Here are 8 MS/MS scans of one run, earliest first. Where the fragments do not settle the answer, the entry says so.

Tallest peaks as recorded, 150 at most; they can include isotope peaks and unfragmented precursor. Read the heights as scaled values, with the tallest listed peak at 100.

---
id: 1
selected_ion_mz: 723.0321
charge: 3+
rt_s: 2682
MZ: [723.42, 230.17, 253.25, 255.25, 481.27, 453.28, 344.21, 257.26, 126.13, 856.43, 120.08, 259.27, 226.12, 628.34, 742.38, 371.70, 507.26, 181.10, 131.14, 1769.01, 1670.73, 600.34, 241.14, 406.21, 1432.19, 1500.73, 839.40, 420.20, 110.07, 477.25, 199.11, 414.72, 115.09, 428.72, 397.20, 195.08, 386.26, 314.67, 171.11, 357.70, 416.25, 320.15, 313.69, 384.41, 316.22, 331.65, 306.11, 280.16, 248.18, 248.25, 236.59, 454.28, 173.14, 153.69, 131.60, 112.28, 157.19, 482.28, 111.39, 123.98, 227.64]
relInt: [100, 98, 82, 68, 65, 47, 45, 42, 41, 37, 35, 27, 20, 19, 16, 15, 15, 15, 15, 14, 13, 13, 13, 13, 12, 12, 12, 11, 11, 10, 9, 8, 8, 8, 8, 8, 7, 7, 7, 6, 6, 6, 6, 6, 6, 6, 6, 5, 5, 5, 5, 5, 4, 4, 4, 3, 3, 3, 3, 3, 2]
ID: [+229.1629]-NHFNNPQTC[+45.9877]K[+229.1629]PTVY - 45%
Ion assignments: 230.17 -> cleaved tag | 481.27 -> b2 | 453.28 -> a2 | 344.21 -> b1 | 126.13 -> reporter ion | 856.43 -> b5 | 120.08 -> Imm-F | 628.34 -> b3 | 742.38 -> b4 | 371.70 -> b4²⁺ | 131.14 -> reporter ion | 600.34 -> a3 | 241.14 -> b2²⁺ | 839.40 -> b5-NH3 | 420.20 -> b5-NH3²⁺ | 110.07 -> Imm-H | 477.25 -> b6²⁺ | 428.72 -> b5²⁺ | 314.67 -> b3²⁺ | 316.22 -> a1 | 454.28 -> a2 13C | 482.28 -> b2 13C

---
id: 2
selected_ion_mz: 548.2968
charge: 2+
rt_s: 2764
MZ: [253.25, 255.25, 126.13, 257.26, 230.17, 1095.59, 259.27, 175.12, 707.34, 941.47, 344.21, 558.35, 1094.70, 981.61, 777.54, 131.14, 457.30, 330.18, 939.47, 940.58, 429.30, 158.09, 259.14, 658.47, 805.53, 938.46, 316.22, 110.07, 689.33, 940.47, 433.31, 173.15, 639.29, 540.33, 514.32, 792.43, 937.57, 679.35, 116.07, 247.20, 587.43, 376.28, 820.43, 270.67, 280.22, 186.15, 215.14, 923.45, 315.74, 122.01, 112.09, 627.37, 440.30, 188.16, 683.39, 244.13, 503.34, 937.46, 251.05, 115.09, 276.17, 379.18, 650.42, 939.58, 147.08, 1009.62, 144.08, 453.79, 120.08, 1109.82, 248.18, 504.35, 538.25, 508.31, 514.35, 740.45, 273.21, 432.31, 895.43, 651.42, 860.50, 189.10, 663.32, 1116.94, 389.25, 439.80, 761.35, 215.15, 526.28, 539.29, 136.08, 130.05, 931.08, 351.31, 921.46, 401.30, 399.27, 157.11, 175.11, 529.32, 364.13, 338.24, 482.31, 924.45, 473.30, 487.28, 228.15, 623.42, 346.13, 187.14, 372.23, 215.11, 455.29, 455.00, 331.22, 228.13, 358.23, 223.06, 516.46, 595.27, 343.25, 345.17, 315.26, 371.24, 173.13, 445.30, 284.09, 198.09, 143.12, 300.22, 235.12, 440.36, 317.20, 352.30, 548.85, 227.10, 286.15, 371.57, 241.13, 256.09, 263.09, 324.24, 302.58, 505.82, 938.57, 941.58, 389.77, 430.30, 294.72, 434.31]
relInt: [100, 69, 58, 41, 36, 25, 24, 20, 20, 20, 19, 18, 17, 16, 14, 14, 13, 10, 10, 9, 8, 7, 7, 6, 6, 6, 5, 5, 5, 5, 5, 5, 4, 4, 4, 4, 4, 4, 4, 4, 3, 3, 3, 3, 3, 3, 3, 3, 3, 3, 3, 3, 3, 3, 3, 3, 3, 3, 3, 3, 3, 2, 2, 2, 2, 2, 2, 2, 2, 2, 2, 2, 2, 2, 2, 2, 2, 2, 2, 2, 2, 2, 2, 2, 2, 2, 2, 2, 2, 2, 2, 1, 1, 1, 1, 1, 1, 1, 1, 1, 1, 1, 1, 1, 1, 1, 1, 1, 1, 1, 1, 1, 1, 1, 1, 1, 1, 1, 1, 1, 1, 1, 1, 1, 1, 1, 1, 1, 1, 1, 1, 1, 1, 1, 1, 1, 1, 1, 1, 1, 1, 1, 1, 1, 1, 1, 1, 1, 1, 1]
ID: [+229.1629]-NITC[+45.9877]LTR - 85%
Ion assignments: 126.13 -> reporter ion | 230.17 -> cleaved tag | 1095.59 -> prec | 175.12 -> y1 | 707.34 -> b4 | 344.21 -> b1 | 558.35 -> b3 | 131.14 -> reporter ion | 457.30 -> b2 | 429.30 -> a2 | 158.09 -> y1-NH3 | 259.14 -> y2-NH3 | 316.22 -> a1 | 689.33 -> b4-H2O | 639.29 -> y5 | 540.33 -> b3-H2O | 792.43 -> a5 | 679.35 -> a4 | 820.43 -> b5 | 112.09 -> Imm-R-NH3 | 276.17 -> y2 | 538.25 -> y4 | 389.25 -> y3 | 539.29 -> prec-H2O²⁺ | 157.11 -> y1-H2O | 364.13 -> int ITC[+45.9877] | 346.13 -> int ITC[+45.9877]-H2O | 372.23 -> y3-NH3 | 371.24 -> y3-H2O | 430.30 -> a2 13C

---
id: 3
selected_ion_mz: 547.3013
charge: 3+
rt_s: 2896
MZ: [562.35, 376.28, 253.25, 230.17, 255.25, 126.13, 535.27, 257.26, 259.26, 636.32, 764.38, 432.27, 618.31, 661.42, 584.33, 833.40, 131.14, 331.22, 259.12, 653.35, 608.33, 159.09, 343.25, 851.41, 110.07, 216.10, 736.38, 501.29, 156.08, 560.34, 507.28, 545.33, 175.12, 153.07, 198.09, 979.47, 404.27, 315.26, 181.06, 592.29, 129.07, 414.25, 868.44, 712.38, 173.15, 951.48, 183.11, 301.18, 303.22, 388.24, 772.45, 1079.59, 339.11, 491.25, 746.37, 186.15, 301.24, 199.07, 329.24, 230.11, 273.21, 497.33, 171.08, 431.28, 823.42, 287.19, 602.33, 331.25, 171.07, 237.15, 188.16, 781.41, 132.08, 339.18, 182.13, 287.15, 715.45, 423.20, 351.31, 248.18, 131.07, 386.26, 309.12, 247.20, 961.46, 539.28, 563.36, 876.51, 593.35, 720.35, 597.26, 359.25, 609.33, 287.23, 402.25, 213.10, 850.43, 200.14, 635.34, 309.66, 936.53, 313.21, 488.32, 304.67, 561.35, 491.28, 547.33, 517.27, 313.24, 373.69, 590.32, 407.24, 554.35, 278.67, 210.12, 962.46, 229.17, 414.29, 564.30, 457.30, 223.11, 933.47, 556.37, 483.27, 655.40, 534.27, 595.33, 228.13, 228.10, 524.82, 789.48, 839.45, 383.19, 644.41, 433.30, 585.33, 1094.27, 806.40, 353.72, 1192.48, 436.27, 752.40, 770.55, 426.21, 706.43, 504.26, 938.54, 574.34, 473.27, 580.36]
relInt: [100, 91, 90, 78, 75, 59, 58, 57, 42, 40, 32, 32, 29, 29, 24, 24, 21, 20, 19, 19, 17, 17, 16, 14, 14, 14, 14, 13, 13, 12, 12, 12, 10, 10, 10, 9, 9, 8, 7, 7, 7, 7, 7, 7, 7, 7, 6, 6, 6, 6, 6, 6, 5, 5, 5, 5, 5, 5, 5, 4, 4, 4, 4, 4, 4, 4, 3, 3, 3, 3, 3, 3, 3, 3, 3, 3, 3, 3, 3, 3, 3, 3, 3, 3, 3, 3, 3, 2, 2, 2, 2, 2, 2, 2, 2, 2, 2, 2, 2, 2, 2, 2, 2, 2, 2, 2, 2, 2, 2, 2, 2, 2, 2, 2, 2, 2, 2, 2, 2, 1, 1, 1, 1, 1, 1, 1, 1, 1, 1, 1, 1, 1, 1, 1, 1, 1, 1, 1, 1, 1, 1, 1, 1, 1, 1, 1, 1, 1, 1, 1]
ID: [+229.1629]-TTCTQSQVWK[+229.1629] - 90%
Protein's organism: Pisum sativum
Ion assignments: 562.35 -> y2 | 376.28 -> y1 | 230.17 -> cleaved tag | 126.13 -> reporter ion | 535.27 -> b3 | 636.32 -> b4 | 764.38 -> b5 | 432.27 -> b2 | 618.31 -> b4-H2O | 661.42 -> y3 | 833.40 -> b6-H2O | 131.14 -> reporter ion | 331.22 -> b1 | 608.33 -> a4 | 159.09 -> Imm-W | 851.41 -> b6 | 216.10 -> int QS | 736.38 -> a5 | 507.28 -> a3 | 545.33 -> y2-NH3 | 198.09 -> int QS-H2O | 979.47 -> b7 | 404.27 -> a2 | 414.25 -> b2-H2O | 951.48 -> a7 | 303.22 -> a1 | 772.45 -> y4-NH3 | 746.37 -> b5-H2O | 230.11 -> int TQ | 823.42 -> a6 | 961.46 -> b7-H2O | 563.36 -> y2 13C | 876.51 -> y5 | 359.25 -> y1-NH3 | 609.33 -> a4 13C | 200.14 -> int QV-CO | 517.27 -> b3-H2O | 962.46 -> b7-H2O 13C | 228.13 -> int QV | 789.48 -> y4

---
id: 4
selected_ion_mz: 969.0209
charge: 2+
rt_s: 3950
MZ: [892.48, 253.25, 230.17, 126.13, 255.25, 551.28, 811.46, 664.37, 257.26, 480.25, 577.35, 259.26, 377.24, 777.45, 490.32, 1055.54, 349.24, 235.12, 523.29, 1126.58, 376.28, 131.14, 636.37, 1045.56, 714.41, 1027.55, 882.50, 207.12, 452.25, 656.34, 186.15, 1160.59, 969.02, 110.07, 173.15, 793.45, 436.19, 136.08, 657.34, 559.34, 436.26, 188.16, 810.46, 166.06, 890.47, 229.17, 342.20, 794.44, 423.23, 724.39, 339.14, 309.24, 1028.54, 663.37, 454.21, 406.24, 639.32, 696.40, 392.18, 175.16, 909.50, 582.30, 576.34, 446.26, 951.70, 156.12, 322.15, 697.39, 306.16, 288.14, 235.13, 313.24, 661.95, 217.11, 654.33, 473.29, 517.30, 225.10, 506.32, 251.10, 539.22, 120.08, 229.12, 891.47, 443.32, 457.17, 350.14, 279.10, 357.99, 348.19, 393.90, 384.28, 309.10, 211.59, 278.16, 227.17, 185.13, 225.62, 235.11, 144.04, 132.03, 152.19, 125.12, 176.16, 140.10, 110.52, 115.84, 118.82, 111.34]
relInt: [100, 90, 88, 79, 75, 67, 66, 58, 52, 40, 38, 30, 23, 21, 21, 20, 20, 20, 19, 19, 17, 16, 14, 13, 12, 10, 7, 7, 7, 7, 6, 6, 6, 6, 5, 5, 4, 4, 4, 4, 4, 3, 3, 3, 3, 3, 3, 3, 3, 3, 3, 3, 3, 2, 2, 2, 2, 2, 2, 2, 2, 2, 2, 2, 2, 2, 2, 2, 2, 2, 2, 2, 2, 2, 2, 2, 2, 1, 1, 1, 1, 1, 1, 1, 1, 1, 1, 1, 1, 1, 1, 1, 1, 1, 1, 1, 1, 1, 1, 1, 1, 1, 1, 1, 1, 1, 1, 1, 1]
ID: [+229.1629]-FCALIDYAPHSNK[+229.1629] - 90%
Ion assignments: 892.48 -> b6 | 230.17 -> cleaved tag | 126.13 -> reporter ion | 551.28 -> b3 | 811.46 -> y5 | 664.37 -> b4 | 480.25 -> b2 | 577.35 -> y3 | 377.24 -> b1 | 777.45 -> b5 | 490.32 -> y2 | 1055.54 -> b7 | 349.24 -> a1 | 235.12 -> int PH | 523.29 -> y7²⁺ | 1126.58 -> b8 | 376.28 -> y1 | 131.14 -> reporter ion | 636.37 -> a4 | 1045.56 -> y7 | 714.41 -> y4 | 1027.55 -> y7-H2O | 882.50 -> y6 | 207.12 -> int PH-CO | 452.25 -> a2 | 1160.59 -> y8 | 969.02 -> prec²⁺ | 110.07 -> Imm-H | 793.45 -> y5-H2O | 436.19 -> int PHSN | 136.08 -> Imm-Y | 559.34 -> y3-H2O | 342.20 -> int LID | 339.14 -> int HSN | 696.40 -> y4-H2O | 392.18 -> int IDY | 322.15 -> int PHS | 697.39 -> y4-NH3 | 306.16 -> int APH | 288.14 -> int CAL | 473.29 -> y2-NH3 | 225.10 -> int HS | 251.10 -> int DY-CO | 120.08 -> Imm-F | 229.12 -> int ID | 350.14 -> int DYA | 279.10 -> int DY | 227.17 -> int LI | 185.13 -> int AL | 235.11 -> int YA

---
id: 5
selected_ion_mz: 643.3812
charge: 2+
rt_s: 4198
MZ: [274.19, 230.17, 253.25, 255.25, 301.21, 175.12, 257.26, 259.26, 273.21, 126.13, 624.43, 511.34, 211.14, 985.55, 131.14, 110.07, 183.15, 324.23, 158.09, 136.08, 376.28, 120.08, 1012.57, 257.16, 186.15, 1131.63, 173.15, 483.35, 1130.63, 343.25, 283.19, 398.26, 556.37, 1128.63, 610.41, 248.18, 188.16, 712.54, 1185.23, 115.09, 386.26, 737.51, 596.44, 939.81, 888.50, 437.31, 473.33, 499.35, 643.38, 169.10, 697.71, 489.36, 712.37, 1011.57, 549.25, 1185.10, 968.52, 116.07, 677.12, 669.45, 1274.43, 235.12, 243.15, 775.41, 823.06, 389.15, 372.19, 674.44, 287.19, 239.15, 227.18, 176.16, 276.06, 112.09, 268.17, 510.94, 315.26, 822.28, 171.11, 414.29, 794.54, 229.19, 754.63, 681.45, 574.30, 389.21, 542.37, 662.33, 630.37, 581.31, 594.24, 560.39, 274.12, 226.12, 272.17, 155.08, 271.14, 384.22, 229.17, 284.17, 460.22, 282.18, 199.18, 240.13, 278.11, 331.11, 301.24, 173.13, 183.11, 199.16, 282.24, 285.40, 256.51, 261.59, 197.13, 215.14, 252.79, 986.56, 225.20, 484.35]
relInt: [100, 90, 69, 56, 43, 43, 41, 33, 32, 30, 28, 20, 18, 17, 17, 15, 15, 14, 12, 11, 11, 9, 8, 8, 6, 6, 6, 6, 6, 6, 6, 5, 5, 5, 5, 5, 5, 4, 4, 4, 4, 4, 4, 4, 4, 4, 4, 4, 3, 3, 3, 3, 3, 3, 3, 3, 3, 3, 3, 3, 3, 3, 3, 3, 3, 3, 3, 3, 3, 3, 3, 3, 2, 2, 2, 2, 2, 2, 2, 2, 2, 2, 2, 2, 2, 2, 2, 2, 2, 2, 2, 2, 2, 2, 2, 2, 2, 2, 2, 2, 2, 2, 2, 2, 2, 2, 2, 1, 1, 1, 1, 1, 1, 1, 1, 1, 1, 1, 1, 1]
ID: [+229.1629]-APLLLGCDVR - 85%
Ion assignments: 274.19 -> y2 | 230.17 -> cleaved tag | 301.21 -> b1 | 175.12 -> y1 | 273.21 -> a1 | 126.13 -> reporter ion | 624.43 -> b4 | 511.34 -> b3 | 985.55 -> y9 | 131.14 -> reporter ion | 324.23 -> int PLL | 158.09 -> y1-NH3 | 1012.57 -> b8 | 257.16 -> y2-NH3 | 483.35 -> a3 | 398.26 -> b2 | 737.51 -> b5 | 596.44 -> a4 | 888.50 -> y8 | 437.31 -> int PLLL | 643.38 -> prec²⁺ | 549.25 -> y5 | 968.52 -> y9-NH3 | 775.41 -> y7 | 389.15 -> int LGCD | 372.19 -> y3-NH3 | 276.06 -> int GCD | 112.09 -> Imm-R-NH3 | 794.54 -> b6 | 389.21 -> y3 | 662.33 -> y6 | 274.12 -> int LGC | 986.56 -> y9 13C | 484.35 -> a3 13C

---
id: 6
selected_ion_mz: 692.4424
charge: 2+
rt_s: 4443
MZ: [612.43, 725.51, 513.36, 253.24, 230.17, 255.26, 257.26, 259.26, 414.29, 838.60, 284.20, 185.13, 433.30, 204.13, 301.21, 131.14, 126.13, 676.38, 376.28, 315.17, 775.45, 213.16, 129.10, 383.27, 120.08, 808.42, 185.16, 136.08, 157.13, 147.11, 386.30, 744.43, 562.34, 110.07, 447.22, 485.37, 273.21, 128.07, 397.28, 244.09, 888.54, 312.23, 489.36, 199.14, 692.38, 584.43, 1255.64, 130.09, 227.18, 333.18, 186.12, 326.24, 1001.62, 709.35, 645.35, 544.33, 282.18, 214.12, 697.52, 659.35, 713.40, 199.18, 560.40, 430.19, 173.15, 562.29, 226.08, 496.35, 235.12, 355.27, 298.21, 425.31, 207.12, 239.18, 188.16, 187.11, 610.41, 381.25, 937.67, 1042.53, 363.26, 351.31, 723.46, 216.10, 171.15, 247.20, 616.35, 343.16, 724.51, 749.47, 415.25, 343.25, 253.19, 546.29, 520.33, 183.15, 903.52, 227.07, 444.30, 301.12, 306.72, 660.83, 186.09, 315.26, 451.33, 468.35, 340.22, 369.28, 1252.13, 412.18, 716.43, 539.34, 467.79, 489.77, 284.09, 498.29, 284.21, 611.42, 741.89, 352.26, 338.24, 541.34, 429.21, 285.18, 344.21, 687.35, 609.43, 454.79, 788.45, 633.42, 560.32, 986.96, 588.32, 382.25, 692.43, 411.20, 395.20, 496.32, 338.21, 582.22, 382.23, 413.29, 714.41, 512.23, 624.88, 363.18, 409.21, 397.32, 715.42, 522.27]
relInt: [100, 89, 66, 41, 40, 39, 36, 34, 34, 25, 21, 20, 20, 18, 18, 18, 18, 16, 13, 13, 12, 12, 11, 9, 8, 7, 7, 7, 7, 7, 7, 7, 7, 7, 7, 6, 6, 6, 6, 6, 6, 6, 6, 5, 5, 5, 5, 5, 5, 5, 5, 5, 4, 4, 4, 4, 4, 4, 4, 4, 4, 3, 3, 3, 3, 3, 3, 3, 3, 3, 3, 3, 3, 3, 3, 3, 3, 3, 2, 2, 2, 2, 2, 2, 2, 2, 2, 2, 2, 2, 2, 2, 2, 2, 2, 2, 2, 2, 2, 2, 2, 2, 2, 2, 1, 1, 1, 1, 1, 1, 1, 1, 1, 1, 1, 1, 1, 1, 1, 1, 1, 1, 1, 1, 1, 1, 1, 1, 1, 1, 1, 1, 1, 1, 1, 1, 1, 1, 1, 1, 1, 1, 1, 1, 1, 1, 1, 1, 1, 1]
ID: AIVVLLVNEGK(tmt) - 90%
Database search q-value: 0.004
Ion assignments: 230.17 -> cleaved tag | 284.20 -> b3 | 185.13 -> b2 | 433.30 -> y2 | 131.14 -> reporter ion | 126.13 -> reporter ion | 676.38 -> y4 | 376.28 -> y1 | 775.45 -> y5 | 383.27 -> b4 | 157.13 -> a2 | 562.34 -> y3 | 888.54 -> y6 | 1001.62 -> y7 | 544.33 -> y3-H2O | 659.35 -> y4-NH3 | 496.35 -> b5 | 355.27 -> a4 | 468.35 -> a5 | 609.43 -> b6

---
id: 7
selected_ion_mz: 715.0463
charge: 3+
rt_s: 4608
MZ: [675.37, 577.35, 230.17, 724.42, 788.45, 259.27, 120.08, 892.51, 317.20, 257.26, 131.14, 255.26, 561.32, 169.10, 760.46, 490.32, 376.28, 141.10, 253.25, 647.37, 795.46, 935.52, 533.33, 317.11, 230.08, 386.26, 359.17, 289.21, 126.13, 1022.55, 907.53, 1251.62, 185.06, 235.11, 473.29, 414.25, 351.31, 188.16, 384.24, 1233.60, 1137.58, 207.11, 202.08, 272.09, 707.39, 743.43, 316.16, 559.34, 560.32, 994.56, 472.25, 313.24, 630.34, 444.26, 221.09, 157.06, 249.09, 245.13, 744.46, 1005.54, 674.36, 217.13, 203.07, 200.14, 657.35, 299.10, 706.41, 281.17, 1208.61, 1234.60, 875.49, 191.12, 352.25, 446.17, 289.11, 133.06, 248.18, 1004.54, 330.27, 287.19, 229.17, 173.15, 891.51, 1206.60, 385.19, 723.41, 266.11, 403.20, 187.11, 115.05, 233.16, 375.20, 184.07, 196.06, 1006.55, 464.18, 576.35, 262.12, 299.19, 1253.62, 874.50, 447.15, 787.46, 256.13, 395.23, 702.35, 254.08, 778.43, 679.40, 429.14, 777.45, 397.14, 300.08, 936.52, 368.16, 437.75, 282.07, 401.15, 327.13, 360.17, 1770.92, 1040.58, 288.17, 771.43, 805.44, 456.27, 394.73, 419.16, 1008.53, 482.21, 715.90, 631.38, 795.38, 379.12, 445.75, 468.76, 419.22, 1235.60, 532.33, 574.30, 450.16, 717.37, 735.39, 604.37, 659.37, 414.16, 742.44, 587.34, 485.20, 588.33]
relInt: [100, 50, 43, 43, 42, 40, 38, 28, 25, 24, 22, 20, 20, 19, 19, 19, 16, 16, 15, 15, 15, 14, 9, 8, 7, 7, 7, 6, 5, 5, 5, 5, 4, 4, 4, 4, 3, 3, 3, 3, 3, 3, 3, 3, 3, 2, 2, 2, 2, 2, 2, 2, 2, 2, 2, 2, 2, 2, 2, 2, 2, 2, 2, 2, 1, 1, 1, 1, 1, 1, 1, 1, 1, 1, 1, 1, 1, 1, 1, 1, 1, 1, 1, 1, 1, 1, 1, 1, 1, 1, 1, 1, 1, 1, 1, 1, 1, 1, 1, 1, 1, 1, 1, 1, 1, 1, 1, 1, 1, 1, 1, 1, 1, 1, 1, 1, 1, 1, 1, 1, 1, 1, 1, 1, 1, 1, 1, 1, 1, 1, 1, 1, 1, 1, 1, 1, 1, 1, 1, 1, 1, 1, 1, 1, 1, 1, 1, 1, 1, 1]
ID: (tmt)-SPFNIFSN(deam)NPAFSNK(tmt) - 85%; (tmt)-SPFNIFSNN(deam)PAFSNK(tmt) - 10%
The peaks do not settle the modification site.
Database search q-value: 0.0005
Protein's organism: Pisum sativum
Ion assignments for the first candidate: 675.37 -> b4 | 577.35 -> y3 | 230.17 -> cleaved tag | 724.42 -> y4 | 788.45 -> b5 | 120.08 -> Imm-F | 892.51 -> y6 | 317.20 -> b1 | 131.14 -> reporter ion | 561.32 -> b3 | 169.10 -> int PA | 760.46 -> a5 | 490.32 -> y2 | 376.28 -> y1 | 141.10 -> int PA-CO | 647.37 -> a4 | 795.46 -> y5 | 935.52 -> b6 | 533.33 -> a3 | 317.11 -> int SN(deam)N | 230.08 -> int N(deam)N | 386.26 -> a2 | 359.17 -> int PFN | 289.21 -> a1 | 126.13 -> reporter ion | 1022.55 -> b7 | 907.53 -> a6 | 1251.62 -> b9 | 185.06 -> int SN(deam)-H2O | 235.11 -> int FS | 473.29 -> y2-NH3 | 414.25 -> b2 | 1233.60 -> b9-H2O | 1137.58 -> b8 | 207.11 -> int FS-CO | 202.08 -> int SN | 707.39 -> y4-NH3 | 316.16 -> int PAF | 559.34 -> y3-H2O | 560.32 -> y3-NH3 | 994.56 -> a7 | 472.25 -> int PFNI | 245.13 -> int PF | 217.13 -> int PF-CO | 203.07 -> int SN(deam) | 657.35 -> b4-H2O | 299.10 -> int SN(deam)N-H2O | 706.41 -> y4-H2O | 1208.61 -> y9 | 1234.60 -> b9-H2O 13C | 875.49 -> y6-NH3 | 1004.54 -> b7-H2O | 403.20 -> int PAFS | 375.20 -> int FNI | 184.07 -> int SN-H2O | 464.18 -> int FSN(deam)N | 262.12 -> int FN | 874.50 -> y6-H2O | 778.43 -> y5-NH3 | 777.45 -> y5-H2O | 936.52 -> b6 13C | 437.75 -> y6-H2O²⁺ | 327.13 -> int N(deam)NP | 360.17 -> int PFN 13C | 771.43 -> b5-NH3 | 1235.60 -> b9-H2O 13C2 | 414.16 -> int SN(deam)NP

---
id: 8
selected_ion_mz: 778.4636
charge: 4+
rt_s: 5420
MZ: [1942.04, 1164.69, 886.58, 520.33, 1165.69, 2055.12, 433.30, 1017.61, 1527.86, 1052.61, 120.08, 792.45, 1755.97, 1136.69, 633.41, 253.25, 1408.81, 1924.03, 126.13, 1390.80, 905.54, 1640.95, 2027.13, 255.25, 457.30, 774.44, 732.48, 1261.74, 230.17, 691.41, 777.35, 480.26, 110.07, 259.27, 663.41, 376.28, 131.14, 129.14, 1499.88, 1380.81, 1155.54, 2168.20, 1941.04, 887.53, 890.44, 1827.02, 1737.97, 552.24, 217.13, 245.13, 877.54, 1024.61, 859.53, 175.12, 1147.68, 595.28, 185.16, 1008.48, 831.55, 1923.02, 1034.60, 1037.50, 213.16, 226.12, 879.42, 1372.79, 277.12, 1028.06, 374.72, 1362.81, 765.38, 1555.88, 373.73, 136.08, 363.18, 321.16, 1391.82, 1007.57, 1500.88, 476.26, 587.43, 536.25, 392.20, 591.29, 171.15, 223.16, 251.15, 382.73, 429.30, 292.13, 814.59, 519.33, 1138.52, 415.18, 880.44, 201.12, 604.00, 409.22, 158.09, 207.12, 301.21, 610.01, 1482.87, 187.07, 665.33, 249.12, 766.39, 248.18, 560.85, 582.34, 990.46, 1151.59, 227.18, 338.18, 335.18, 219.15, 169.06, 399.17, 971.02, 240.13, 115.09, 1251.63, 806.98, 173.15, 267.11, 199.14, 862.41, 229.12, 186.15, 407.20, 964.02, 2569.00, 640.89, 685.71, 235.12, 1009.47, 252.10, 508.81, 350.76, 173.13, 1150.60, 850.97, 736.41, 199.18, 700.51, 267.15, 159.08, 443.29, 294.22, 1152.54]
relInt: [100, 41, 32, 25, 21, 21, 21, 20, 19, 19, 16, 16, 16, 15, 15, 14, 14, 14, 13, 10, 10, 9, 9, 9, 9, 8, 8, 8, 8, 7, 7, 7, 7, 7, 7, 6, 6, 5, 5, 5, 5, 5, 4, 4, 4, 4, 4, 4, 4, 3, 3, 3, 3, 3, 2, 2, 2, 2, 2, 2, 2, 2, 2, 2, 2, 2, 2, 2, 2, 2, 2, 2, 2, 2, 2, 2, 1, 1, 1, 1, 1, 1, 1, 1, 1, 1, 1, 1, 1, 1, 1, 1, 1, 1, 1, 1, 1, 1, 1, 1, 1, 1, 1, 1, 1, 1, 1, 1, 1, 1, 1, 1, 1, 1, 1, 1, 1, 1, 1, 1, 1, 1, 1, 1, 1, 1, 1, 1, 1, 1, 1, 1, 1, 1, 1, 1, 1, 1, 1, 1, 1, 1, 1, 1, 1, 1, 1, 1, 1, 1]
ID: AK(tmt)PHTIFLPQHIDADLILVVLNGK(tmt) - 90%
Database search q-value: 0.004
Ion assignments: 433.30 -> y2 | 120.08 -> Imm-F | 126.13 -> reporter ion | 2027.13 -> b16 | 230.17 -> cleaved tag | 110.07 -> Imm-H | 663.41 -> b4 | 376.28 -> y1 | 131.14 -> reporter ion | 129.14 -> reporter ion | 1499.88 -> b11 | 877.54 -> b6 | 1024.61 -> b7 | 859.53 -> b6-H2O | 1362.81 -> b10 | 373.73 -> b5-H2O²⁺ | 1500.88 -> b11 13C | 382.73 -> b5²⁺ | 429.30 -> b2 | 806.98 -> b12²⁺

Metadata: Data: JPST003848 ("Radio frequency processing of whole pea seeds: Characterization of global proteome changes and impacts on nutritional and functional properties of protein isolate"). Organism of origin: Lathyrus oleraceus subsp. oleraceus. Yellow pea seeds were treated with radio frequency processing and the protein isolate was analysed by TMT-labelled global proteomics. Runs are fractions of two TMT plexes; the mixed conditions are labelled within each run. Experimental condition: material: seed protein isolate. The digest was prepared with trypsin. Note that the instrument was Q Exactive.